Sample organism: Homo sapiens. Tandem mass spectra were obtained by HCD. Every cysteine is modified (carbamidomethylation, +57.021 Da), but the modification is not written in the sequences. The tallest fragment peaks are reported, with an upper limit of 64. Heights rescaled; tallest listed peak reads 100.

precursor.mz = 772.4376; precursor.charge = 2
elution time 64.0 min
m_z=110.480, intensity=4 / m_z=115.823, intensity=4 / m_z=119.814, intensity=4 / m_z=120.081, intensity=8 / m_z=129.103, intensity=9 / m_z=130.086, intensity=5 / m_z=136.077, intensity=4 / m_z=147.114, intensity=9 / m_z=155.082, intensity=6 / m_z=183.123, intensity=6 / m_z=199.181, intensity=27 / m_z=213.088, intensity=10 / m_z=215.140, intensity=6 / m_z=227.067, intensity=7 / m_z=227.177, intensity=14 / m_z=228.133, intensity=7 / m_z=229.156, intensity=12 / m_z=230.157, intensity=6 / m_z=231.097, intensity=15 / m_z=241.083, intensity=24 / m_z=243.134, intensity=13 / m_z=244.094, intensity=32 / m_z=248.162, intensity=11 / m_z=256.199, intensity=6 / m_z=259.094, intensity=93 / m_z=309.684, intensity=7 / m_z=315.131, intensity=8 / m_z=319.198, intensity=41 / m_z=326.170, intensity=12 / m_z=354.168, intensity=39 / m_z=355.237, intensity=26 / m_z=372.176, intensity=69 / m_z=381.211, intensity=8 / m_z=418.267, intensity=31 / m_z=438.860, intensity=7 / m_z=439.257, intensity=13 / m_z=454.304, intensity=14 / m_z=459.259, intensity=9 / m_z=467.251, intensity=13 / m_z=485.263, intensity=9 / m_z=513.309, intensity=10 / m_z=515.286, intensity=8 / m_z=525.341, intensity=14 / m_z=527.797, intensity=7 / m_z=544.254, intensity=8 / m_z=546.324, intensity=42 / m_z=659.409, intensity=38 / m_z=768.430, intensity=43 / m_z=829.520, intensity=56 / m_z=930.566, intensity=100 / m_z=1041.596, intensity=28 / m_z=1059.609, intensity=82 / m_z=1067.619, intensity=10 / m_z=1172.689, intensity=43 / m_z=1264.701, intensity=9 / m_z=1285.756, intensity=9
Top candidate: EELLETGLIQVATK
Confidence: 99%
Chemical formula: C68H118N16O24
Calculated mass: 1542.8505 Da
Error: +6.6 ppm
Intensity explained: 75%
Bonds covered: 11 of 13
Protein match: Kinectin (KTN1, Q86UP2)
Protein positions: 748-761
Protein's organism: Homo sapiens
Precursor neutral mass: 1542.861 Da
Labelled peaks:
129.103  y1-H2O
130.086  y1-NH3
147.114  y1
199.181  internal LL-CO
215.140  internal EL-CO
227.177  internal LL
228.133  internal QV
231.097  a2
241.083  b2-H2O
243.134  internal EL
248.162  y2
259.094  b2
319.198  y3
354.168  b3-H2O
355.237  internal LIQ
372.176  b3
418.267  y4
454.304  internal LIQV
467.251  b4-H2O
485.263  b4
546.324  y5
659.409  y6
829.520  y8
930.566  y9
1041.596  y10-H2O
1059.609  y10
1172.689  y11